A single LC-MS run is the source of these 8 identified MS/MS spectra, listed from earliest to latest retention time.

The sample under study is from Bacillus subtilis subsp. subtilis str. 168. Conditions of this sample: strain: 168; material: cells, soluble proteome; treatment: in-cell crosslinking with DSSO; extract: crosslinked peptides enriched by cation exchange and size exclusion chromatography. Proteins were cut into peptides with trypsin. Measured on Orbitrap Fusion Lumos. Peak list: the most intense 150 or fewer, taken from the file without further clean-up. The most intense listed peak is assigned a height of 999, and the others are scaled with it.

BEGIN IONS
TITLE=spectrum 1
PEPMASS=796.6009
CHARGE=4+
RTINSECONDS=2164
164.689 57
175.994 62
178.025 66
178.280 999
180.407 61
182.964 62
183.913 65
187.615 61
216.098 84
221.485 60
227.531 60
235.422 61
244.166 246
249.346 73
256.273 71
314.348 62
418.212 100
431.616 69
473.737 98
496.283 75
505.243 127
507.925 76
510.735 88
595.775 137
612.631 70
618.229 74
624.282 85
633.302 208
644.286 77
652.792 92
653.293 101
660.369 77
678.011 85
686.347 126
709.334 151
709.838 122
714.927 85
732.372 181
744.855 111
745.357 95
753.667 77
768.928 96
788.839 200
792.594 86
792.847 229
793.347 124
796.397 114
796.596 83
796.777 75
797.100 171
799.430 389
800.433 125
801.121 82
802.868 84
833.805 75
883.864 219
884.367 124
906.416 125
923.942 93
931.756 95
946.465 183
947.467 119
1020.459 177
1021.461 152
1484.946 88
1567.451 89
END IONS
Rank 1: SERLEALM[+15.9949]DEGGLADC[+71.0371]GNSQNC[+71.0371]VQSC[+71.0371]PK, highly likely
What each peak is:
m/z 244.166: y2 +PK
m/z 418.212: y3 +C[+71.0371]
m/z 505.243: y4 +S
m/z 633.302: y5 +Q
m/z 732.372: y6 +V
m/z 906.416: y7 +C[+71.0371]
m/z 1020.459: y8 +N
m/z 510.735: y8^2
m/z 883.864: y15^2
m/z 686.347: b6
m/z 799.430: b7 +L
m/z 946.465: b8 +M[+15.9949]
m/z 473.737: b8^2
m/z 595.775: b10^2 +DE
m/z 624.282: b11^2 +G
m/z 652.792: b12^2 +G
m/z 709.334: b13^2 +L
m/z 744.855: b14^2 +A
m/z 644.286: b12-NH3^2
m/z 796.596: prec^4
m/z 216.098: internal-SQ
m/z 653.293: b12^2+i
m/z 709.838: b13^2+i
m/z 745.357: b14^2+i
m/z 800.433: b7+i
m/z 884.367: y15^2+i
m/z 947.467: b8+i
m/z 1021.461: y8+i

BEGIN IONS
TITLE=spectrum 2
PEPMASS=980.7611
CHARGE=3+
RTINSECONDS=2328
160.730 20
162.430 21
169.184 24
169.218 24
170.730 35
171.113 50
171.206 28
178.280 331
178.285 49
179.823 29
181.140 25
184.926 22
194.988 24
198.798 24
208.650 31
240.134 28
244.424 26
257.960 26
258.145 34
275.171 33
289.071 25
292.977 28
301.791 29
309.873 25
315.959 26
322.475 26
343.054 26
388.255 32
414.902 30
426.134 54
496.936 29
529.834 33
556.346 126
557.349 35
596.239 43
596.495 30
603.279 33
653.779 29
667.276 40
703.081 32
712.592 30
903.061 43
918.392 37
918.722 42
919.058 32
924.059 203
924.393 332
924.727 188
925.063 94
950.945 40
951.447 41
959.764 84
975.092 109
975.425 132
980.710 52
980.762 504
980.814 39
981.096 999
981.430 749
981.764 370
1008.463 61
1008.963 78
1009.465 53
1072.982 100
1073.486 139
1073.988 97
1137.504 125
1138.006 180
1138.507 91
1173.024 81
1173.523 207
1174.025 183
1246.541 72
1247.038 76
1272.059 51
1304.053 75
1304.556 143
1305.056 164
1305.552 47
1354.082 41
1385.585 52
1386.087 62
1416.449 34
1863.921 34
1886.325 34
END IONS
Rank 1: AVYDM(+15.99)AEEDDEQEDDRDQTLPALQK, highly likely
Mods: oxidation on M5; Error: +0.0 ppm; Explained intensity: 80%; Order not fixed by the main ion series: A1-V2, D10-L20, P21-A22, Q24-K25
What each peak is:
m/z 275.171: y2 +QK
m/z 388.255: y3 +L
m/z 556.346: y5 +PA
m/z 950.945: y16^2
m/z 1008.463: y17^2 +D
m/z 1072.982: y18^2 +E
m/z 1137.504: y19^2 +E
m/z 1173.024: y20^2 +A
m/z 1246.541: y21^2 +M(+15.99)
m/z 1304.053: y22^2 +D
m/z 1385.585: y23^2 +Y
m/z 924.059: y23^3
m/z 171.113: b2 +AV
m/z 596.239: b5 +YDM(+15.99)
m/z 667.276: b6 +A
m/z 258.145: y2-NH3
m/z 1272.059: y22-CH4SO^2
m/z 603.279: b6-CH4SO
m/z 975.092: prec-NH3^3
m/z 980.762: prec^3
m/z 426.134: internal-YDM(+15.99)
m/z 557.349: y5+i
m/z 924.393: y23^3+i
m/z 924.727: y23^3+2i
m/z 925.063: y23^3+3i
m/z 951.447: y16^2+i
m/z 975.425: prec-NH3^3+i
m/z 981.096: prec^3+i
m/z 981.430: prec^3+2i
m/z 981.764: prec^3+3i
m/z 1008.963: y17^2+i
m/z 1009.465: y17^2+2i
m/z 1073.486: y18^2+i
m/z 1073.988: y18^2+2i
m/z 1138.006: y19^2+i
m/z 1138.507: y19^2+2i
m/z 1173.523: y20^2+i
m/z 1174.025: y20^2+2i
m/z 1247.038: y21^2+i
m/z 1304.556: y22^2+i
m/z 1305.056: y22^2+2i
m/z 1305.552: y22^2+3i
m/z 1386.087: y23^2+i

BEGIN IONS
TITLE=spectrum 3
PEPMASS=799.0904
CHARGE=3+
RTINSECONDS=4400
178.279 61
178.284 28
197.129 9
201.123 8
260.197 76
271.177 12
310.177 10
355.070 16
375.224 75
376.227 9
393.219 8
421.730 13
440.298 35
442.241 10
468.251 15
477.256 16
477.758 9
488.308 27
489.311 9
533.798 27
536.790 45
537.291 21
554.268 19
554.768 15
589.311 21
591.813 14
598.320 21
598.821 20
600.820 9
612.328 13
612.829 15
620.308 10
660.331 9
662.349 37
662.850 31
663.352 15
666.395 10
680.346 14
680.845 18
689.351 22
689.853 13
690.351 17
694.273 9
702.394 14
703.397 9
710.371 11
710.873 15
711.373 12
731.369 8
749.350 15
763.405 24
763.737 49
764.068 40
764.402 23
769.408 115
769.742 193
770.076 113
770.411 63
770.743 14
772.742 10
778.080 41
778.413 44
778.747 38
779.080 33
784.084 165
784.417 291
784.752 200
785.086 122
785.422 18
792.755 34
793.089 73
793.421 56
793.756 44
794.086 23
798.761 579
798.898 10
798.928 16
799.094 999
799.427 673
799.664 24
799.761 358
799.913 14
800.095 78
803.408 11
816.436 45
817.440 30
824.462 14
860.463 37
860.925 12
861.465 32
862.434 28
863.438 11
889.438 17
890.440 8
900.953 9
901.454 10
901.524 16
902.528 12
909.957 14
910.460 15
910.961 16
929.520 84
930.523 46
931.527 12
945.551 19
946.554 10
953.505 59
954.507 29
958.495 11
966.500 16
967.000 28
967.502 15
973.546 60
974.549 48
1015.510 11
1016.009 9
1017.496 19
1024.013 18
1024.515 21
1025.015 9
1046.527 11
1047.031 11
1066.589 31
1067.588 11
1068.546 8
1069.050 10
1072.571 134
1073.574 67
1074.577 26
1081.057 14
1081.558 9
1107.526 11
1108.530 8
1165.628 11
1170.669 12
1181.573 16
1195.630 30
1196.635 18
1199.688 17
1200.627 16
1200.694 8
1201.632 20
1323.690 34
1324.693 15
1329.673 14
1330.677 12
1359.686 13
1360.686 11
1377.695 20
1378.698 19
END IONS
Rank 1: RLGIPEGTELEQPIIEFYYK, almost certain
Mods: none; Error: +0.9 ppm; Explained intensity: 48%; Order not fixed by the main ion series: R1-G3, P5-E6, G7-T8, F17-Y18, Y19-K20
What each peak is:
m/z 310.177: y2 +YK
m/z 620.308: y4 +FY
m/z 749.350: y5 +E
m/z 862.434: y6 +I
m/z 1072.571: y8 +PI
m/z 536.790: y8^2
m/z 1200.627: y9 +Q
m/z 600.820: y9^2
m/z 1329.673: y10 +E
m/z 690.351: y17^3
m/z 440.298: b4
m/z 666.395: b6 +PE
m/z 824.462: b8 +GT
m/z 953.505: b9 +E
m/z 477.256: b9^2
m/z 1066.589: b10 +L
m/z 533.798: b10^2
m/z 1195.630: b11 +E
m/z 598.320: b11^2
m/z 1323.690: b12 +Q
m/z 662.349: b12^2
m/z 710.873: b13^2 +P
m/z 958.495: y7-NH3
m/z 591.813: y9-H2O^2
m/z 468.251: b9-H2O^2
m/z 589.311: b11-H2O^2
m/z 793.089: prec-H2O^3
m/z 799.094: prec^3
m/z 763.405: internal-PIIEFY
m/z 477.758: b9^2+i
m/z 537.291: y8^2+i
m/z 598.821: b11^2+i
m/z 662.850: b12^2+i
m/z 663.352: b12^2+2i
m/z 711.373: b13^2+i
m/z 764.402: internal-PIIEFY+i
m/z 793.421: prec-H2O^3+i
m/z 793.756: prec-H2O^3+2i
m/z 794.086: prec-H2O^3+3i
m/z 799.427: prec^3+i
m/z 799.761: prec^3+2i
m/z 800.095: prec^3+3i
m/z 863.438: y6+i
m/z 954.507: b9+i
m/z 1067.588: b10+i
m/z 1073.574: y8+i
m/z 1074.577: y8+2i
m/z 1196.635: b11+i
m/z 1201.632: y9+i
m/z 1324.693: b12+i
m/z 1330.677: y10+i

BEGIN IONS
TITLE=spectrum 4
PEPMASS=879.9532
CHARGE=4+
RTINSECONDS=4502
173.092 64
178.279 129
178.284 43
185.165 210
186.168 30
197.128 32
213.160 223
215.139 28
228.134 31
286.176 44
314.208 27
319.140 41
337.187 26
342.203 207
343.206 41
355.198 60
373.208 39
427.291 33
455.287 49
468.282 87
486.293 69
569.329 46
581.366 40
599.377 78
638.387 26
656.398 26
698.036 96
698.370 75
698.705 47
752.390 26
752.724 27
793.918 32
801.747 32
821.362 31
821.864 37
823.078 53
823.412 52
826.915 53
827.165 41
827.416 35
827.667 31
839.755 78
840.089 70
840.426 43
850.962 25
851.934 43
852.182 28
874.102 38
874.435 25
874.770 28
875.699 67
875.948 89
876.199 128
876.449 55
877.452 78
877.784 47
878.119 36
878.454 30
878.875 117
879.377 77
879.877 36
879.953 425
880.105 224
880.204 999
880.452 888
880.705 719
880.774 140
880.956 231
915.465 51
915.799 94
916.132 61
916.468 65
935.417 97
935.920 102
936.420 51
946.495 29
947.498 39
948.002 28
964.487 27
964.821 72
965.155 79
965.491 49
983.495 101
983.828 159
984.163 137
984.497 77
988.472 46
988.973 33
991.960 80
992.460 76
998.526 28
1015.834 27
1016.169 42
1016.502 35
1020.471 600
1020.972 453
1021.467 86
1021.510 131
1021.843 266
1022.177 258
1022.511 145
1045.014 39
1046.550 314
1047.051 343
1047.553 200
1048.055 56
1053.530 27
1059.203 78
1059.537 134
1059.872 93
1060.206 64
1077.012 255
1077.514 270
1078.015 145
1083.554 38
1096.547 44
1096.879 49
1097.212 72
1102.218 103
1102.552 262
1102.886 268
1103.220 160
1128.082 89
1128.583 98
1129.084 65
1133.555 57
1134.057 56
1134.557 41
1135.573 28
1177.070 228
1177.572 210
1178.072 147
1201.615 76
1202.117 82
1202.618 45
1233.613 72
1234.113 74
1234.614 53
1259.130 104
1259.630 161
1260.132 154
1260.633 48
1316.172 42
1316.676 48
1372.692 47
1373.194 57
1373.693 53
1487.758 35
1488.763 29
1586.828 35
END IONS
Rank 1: IVEINGFNIDFYPTGHLVYIQHQDTTGVIGR, almost certain
Mods: none; Error: -0.0 ppm; Explained intensity: 64%; Order not fixed by the main ion series: I1-V2, P13-T14, G15-L17, Y19-Q21, Q23-R31
What each peak is:
m/z 946.495: y9
m/z 1083.554: y10 +H
m/z 1487.758: y13 +YIQ
m/z 1586.828: y14 +V
m/z 793.918: y14^2
m/z 947.498: y17^2 +GHL
m/z 1046.550: y19^2 +PT
m/z 698.036: y19^3
m/z 1128.082: y20^2 +Y
m/z 752.390: y20^3
m/z 1201.615: y21^2 +F
m/z 1259.130: y22^2 +D
m/z 839.755: y22^3
m/z 877.452: y23^3 +I
m/z 1372.692: y24^2 +N
m/z 915.465: y24^3
m/z 964.487: y25^3 +F
m/z 983.495: y26^3 +G
m/z 1021.510: y27^3 +N
m/z 1059.203: y28^3 +I
m/z 1102.218: y29^3 +E
m/z 826.915: y29^4
m/z 213.160: b2 +IV
m/z 342.203: b3 +E
m/z 455.287: b4 +I
m/z 569.329: b5 +N
m/z 185.165: a2
m/z 314.208: a3
m/z 427.291: a4
m/z 875.699: prec-NH3^4
m/z 879.953: prec^4
m/z 319.140: internal-NGF
m/z 186.168: a2+i
m/z 343.206: b3+i
m/z 698.370: y19^3+i
m/z 698.705: y19^3+2i
m/z 752.724: y20^3+i
m/z 827.165: y29^4+i
m/z 827.416: y29^4+2i
m/z 827.667: y29^4+3i
m/z 840.089: y22^3+i
m/z 840.426: y22^3+2i
m/z 875.948: prec-NH3^4+i
m/z 876.199: prec-NH3^4+2i
m/z 876.449: prec-NH3^4+3i
m/z 877.784: y23^3+i
m/z 878.119: y23^3+2i
m/z 878.454: y23^3+3i
m/z 880.204: prec^4+i
m/z 880.452: prec^4+2i
m/z 880.705: prec^4+3i
m/z 915.799: y24^3+i
m/z 916.132: y24^3+2i
m/z 916.468: y24^3+3i
m/z 948.002: y17^2+i
m/z 964.821: y25^3+i
m/z 965.155: y25^3+2i
m/z 965.491: y25^3+3i
m/z 983.828: y26^3+i
m/z 984.163: y26^3+2i
m/z 984.497: y26^3+3i
m/z 1021.843: y27^3+i
m/z 1022.177: y27^3+2i
m/z 1022.511: y27^3+3i
m/z 1047.051: y19^2+i
m/z 1047.553: y19^2+2i
m/z 1048.055: y19^2+3i
m/z 1059.537: y28^3+i
m/z 1059.872: y28^3+2i
m/z 1060.206: y28^3+3i
m/z 1102.552: y29^3+i
m/z 1102.886: y29^3+2i
m/z 1103.220: y29^3+3i
m/z 1128.583: y20^2+i
m/z 1129.084: y20^2+2i
m/z 1202.117: y21^2+i
m/z 1202.618: y21^2+2i
m/z 1259.630: y22^2+i
m/z 1260.132: y22^2+2i
m/z 1260.633: y22^2+3i
m/z 1373.194: y24^2+i
m/z 1373.693: y24^2+2i
m/z 1488.763: y13+i

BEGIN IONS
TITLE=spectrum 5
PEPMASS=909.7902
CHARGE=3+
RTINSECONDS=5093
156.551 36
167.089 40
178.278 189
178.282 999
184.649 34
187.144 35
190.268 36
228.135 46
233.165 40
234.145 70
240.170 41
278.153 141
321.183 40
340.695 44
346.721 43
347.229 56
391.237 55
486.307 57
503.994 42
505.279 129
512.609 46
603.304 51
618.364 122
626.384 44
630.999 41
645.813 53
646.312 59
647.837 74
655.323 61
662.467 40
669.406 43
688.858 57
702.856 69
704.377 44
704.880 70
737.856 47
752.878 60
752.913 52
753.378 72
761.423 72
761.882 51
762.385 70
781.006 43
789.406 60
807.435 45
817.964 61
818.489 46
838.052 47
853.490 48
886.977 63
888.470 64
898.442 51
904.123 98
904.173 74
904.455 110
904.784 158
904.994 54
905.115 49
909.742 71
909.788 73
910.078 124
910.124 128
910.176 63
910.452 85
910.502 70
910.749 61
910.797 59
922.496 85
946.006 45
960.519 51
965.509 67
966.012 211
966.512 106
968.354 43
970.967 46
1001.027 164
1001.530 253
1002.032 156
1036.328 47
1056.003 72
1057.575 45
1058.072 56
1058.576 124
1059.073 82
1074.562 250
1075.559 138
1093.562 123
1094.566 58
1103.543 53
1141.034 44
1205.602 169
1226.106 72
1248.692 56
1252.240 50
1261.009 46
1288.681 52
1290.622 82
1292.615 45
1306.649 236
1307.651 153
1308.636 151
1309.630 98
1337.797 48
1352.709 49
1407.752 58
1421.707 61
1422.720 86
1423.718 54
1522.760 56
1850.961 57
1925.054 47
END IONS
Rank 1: KPFIIC[+71.0371]DFDGTITMNDNIINIMK, highly likely
What each peak is:
m/z 278.153: y2 +MK
m/z 391.237: y3 +I
m/z 505.279: y4 +N
m/z 618.364: y5 +I
m/z 960.519: y8 +DNI
m/z 1074.562: y9 +N
m/z 1205.602: y10 +M
m/z 603.304: y10^2
m/z 1306.649: y11 +T
m/z 789.406: y14^2 +GTI
m/z 486.307: b4
m/z 888.470: b7 +IC[+71.0371]D
m/z 1308.636: b11
m/z 1421.707: b12 +I
m/z 1522.760: b13 +T
m/z 761.882: b13^2
m/z 1290.622: b11-H2O
m/z 645.813: b11-H2O^2
m/z 752.878: b13-H2O^2
m/z 753.378: b13-NH3^2
m/z 909.788: prec^3
m/z 646.312: b11-H2O^2+i
m/z 762.385: b13^2+i
m/z 910.124: prec^3+i
m/z 910.452: prec^3+2i
m/z 1075.559: y9+i
m/z 1307.651: y11+i
m/z 1309.630: b11+i
m/z 1422.720: b12+i
m/z 1423.718: b12+2i

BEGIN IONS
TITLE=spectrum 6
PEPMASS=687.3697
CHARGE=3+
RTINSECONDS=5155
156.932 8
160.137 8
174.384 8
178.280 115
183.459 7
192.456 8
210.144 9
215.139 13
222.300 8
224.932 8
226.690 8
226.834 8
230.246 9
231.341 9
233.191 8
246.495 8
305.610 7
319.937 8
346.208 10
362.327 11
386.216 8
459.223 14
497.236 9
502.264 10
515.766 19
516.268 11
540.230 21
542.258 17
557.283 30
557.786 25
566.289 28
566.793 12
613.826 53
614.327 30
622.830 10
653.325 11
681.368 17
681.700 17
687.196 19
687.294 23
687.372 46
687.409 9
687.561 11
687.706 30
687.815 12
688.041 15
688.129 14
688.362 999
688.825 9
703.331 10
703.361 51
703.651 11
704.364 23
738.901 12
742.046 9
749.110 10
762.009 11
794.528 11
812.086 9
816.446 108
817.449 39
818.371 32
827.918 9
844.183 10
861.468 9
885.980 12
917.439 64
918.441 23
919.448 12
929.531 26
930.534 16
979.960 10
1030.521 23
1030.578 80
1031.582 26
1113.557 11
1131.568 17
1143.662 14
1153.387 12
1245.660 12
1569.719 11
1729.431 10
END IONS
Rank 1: KC[+71.0371]GSIEEVITLIDELQAK, highly likely
What each peak is:
m/z 346.208: y3 +QAK
m/z 703.361: y6 +DEL
m/z 816.446: y7 +I
m/z 929.531: y8 +L
m/z 1030.578: y9 +T
m/z 1143.662: y10 +I
m/z 818.371: b7
m/z 917.439: b8 +V
m/z 459.223: b8^2
m/z 1030.521: b9 +I
m/z 515.766: b9^2
m/z 1131.568: b10 +T
m/z 566.289: b10^2
m/z 622.830: b11^2 +L
m/z 1113.557: b10-H2O
m/z 557.283: b10-H2O^2
m/z 613.826: b11-H2O^2
m/z 681.368: prec-H2O^3
m/z 687.372: prec^3
m/z 215.139: internal-IT
m/z 516.268: b9^2+i
m/z 557.786: b10-H2O^2+i
m/z 566.793: b10^2+i
m/z 614.327: b11-H2O^2+i
m/z 681.700: prec-H2O^3+i
m/z 687.706: prec^3+i
m/z 688.041: prec^3+2i
m/z 704.364: y6+i
m/z 817.449: y7+i
m/z 918.441: b8+i
m/z 919.448: b8+2i
m/z 930.534: y8+i
m/z 1031.582: y9+i

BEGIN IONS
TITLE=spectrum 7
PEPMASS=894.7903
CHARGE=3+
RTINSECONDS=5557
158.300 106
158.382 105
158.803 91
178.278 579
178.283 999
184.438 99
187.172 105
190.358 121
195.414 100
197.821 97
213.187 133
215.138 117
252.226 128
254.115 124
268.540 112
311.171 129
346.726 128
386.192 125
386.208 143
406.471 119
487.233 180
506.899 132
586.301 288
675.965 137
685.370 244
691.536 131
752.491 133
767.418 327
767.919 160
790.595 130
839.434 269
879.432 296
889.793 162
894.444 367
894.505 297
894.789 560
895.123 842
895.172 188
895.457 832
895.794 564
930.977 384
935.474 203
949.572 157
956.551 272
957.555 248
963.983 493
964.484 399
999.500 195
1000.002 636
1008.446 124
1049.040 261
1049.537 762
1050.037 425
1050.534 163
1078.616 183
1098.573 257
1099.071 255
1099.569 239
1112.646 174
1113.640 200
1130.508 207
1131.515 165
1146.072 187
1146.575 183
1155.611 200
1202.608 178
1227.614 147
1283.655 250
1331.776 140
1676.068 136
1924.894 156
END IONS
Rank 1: AGAC[+71.0371]LVVAGLMADGVTEITGLEHIDR, highly likely
What each peak is:
m/z 839.434: y7
m/z 1283.655: y11
m/z 935.474: y17^2
m/z 963.983: y18^2 +G
m/z 999.500: y19^2 +A
m/z 1049.040: y20^2 +V
m/z 1098.573: y21^2 +V
m/z 487.233: b5
m/z 586.301: b6 +V
m/z 685.370: b7 +V
m/z 386.208: y3-NH3
m/z 894.789: prec^3
m/z 895.123: prec^3+i
m/z 895.457: prec^3+2i
m/z 895.794: prec^3+3i
m/z 964.484: y18^2+i
m/z 1099.071: y21^2+i
m/z 1099.569: y21^2+2i

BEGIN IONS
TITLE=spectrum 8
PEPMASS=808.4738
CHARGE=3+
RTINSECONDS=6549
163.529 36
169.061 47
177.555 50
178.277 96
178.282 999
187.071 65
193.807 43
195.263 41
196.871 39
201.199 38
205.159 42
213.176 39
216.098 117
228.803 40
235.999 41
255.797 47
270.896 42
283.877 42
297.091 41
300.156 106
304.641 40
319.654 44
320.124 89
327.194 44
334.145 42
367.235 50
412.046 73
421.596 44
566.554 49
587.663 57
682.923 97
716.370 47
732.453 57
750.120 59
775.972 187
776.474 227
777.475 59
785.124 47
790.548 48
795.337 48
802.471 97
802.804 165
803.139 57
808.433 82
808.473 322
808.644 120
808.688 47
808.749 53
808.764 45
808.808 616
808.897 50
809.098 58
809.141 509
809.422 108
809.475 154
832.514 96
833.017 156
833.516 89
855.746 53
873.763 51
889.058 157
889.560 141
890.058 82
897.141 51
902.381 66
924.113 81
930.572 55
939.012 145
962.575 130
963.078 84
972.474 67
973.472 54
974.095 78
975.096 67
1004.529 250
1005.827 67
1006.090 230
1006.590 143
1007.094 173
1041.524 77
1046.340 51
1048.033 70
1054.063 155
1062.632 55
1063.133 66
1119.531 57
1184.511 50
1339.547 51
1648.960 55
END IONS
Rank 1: EGLLSM(+15.99)LLSVLQAPVRNLALAAK, highly likely
Mods: oxidation on M6; Error: +0.6 ppm; Explained intensity: 36%; Order not fixed by the main ion series: E1-G2, L11-K23
What each peak is:
m/z 682.923: y13^2
m/z 732.453: y14^2 +V
m/z 775.972: y15^2 +S
m/z 832.514: y16^2 +L
m/z 889.058: y17^2 +L
m/z 962.575: y18^2 +M(+15.99)
m/z 1006.090: y19^2 +S
m/z 1062.632: y20^2 +L
m/z 187.071: b2 +EG
m/z 300.156: b3 +L
m/z 930.572: y18-CH4SO^2
m/z 974.095: y19-CH4SO^2
m/z 169.061: b2-H2O
m/z 809.475: b8-CH4SO
m/z 802.471: prec-H2O^3
m/z 802.804: prec-NH3^3
m/z 808.473: prec^3
m/z 776.474: y15^2+i
m/z 803.139: prec-NH3^3+i
m/z 833.017: y16^2+i
m/z 833.516: y16^2+2i
m/z 889.560: y17^2+i
m/z 890.058: y17^2+2i
m/z 963.078: y18^2+i
m/z 1006.590: y19^2+i
m/z 1007.094: y19^2+2i
m/z 1063.133: y20^2+i